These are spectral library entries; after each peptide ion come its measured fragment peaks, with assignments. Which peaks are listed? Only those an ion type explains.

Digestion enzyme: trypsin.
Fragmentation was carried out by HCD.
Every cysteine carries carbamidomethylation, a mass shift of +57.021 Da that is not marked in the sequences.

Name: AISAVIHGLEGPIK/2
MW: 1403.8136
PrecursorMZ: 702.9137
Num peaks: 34
147.113 21 y1
157.133 61 a2
185.129 38 b2
251.151 4 IH internal
254.150 23 b3-H2O
258.145 17 SAV internal
272.160 18 b3
308.172 4 IHG internal
325.187 43 b4-H2O
343.198 29 b4
357.251 9 y3
414.270 43 y4
424.256 10 b5-H2O
425.739 17 y8++
437.216 10 HGLE internal
442.267 31 b5
482.284 9 y9++
543.316 12 y5
555.349 5 b6
567.336 9 y11++
610.852 26 y12++
611.353 32 y12++ M+1
692.410 5 b7
713.419 76 y7
832.468 4 y8-H2O
850.476 100 y8
862.521 4 b9
963.561 66 y9
991.559 11 b10
1048.577 16 b11
1062.619 23 y10
1133.673 16 y11
1220.698 45 y12
1221.702 48 y12 M+1
Match probability: 0.99

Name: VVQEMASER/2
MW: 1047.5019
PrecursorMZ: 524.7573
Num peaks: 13
171.149 61 a2
175.119 27 y1
199.144 11 b2
228.135 7 VQ internal
327.204 7 b3
391.192 18 y3
416.683 19 y7-H2O++
462.232 38 y4
593.270 43 y5
722.315 50 y6
832.368 7 y7-H2O
833.353 30 y7-NH3
850.370 100 y7
Match probability: 0.99

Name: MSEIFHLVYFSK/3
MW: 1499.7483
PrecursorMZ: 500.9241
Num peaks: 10
147.113 77 y1
191.085 50 a2
234.145 100 y2
381.215 41 y3
398.218 22 IFH internal
447.250 49 y7++
544.280 74 y4
685.362 45 y11++
893.486 82 y7
1040.567 38 y8
Match probability: 0.99

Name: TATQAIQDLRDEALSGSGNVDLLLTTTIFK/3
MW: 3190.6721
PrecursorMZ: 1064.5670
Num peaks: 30
145.097 18 a2
173.092 32 b2
230.114 26 TQ internal
294.182 27 y2
455.224 20 b5-H2O
473.237 39 b5
508.314 19 y4
586.312 16 b6
609.359 24 y5
707.352 21 b13++
710.409 51 y6
823.493 55 y7
936.582 37 y8
942.483 17 b9
1049.666 16 y9
1050.661 16 y9 M+1
1164.686 100 y10
1263.764 26 y11
1303.685 17 y24++
1342.676 24 b12
1395.735 20 y26++
1413.688 45 b13
1434.820 19 y13
1435.830 23 y13 M+1
1521.844 18 y14
1526.787 46 b14
1578.866 24 y15
1579.869 28 y15 M+1
1613.828 20 b15
1665.918 35 y16
Match probability: 0.99

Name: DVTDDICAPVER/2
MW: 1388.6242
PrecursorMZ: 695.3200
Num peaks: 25
169.097 2 AP internal
175.119 14 y1
187.108 65 a2
189.087 4 TD-CO internal
201.123 7 VT internal
215.103 30 b2
217.082 9 TD internal
298.141 5 b3-H2O
304.162 5 y2
314.098 4 TDD-H2O internal
316.150 10 b3
332.109 42 TDD internal
413.167 4 b4-H2O
431.177 2 b4
483.254 9 y4-NH3
500.283 48 y4
528.195 7 b5-H2O
546.204 9 b5
571.321 43 y5
714.328 2 y6-NH3
731.350 100 y6
844.434 32 y7
959.463 31 y8
1074.491 27 y9
1175.540 28 y10
Match probability: 0.99